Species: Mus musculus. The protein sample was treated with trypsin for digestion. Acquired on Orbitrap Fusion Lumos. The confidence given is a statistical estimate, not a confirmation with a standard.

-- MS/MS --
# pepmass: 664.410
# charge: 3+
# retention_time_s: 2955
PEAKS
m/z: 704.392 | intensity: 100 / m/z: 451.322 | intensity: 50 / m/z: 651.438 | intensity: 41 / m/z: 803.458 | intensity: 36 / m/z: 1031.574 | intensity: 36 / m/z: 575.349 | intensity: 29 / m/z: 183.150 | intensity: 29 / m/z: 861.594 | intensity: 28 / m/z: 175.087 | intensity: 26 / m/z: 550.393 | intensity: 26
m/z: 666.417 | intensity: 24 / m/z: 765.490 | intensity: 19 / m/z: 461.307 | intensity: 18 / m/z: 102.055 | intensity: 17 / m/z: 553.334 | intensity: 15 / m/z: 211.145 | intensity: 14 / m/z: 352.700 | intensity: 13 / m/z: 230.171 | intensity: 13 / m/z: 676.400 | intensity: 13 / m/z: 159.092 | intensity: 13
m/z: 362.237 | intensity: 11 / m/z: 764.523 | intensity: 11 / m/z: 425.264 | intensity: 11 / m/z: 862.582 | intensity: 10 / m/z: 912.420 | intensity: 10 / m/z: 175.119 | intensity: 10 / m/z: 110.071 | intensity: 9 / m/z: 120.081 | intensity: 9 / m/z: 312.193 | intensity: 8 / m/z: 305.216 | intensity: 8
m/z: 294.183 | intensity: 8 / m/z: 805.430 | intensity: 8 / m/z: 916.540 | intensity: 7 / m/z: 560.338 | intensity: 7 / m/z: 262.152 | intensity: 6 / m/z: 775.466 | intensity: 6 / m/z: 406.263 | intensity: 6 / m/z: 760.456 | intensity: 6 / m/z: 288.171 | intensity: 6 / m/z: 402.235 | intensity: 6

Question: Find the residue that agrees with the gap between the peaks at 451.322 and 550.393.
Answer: With a residue mass of 99.068, valine (V) matches the gap of 99.071.

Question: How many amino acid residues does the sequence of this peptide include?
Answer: It contains 13 residues.

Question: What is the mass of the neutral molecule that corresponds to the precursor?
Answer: A neutral mass of 1990.208 Da follows from (m/z − 1.00728) × 3.

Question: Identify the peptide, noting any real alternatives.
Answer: [TMTpro]-GVNEVLDVPLTVK[TMTpro]
Confidence: 0.99

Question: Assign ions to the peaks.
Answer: 102.055: immonium E, 183.150: PL-CO internal, 211.145: PL internal, 294.183: PLT-H2O internal, 305.216: tag ion, 312.193: PLT internal, 362.237: b1, 451.322: y1, 461.307: b2, 550.393: y2, 575.349: b3, 651.438: y3, 676.400: a4, 704.392: b4, 764.523: y4, 775.466: a5, 803.458: b5, 916.540: b6, 1031.574: b7

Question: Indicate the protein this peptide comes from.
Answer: tRNA-dihydrouridine(47) synthase [NAD(P)(+)] (Dus3l, A0A0R4IZY9), residues 410 to 422.

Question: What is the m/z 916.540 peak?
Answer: It is b6 at m/z 916.540: the first 6 residues (GVNEVL), charge 1+.

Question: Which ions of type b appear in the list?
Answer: b1, b2, b3, b4, b5, b6 and b7.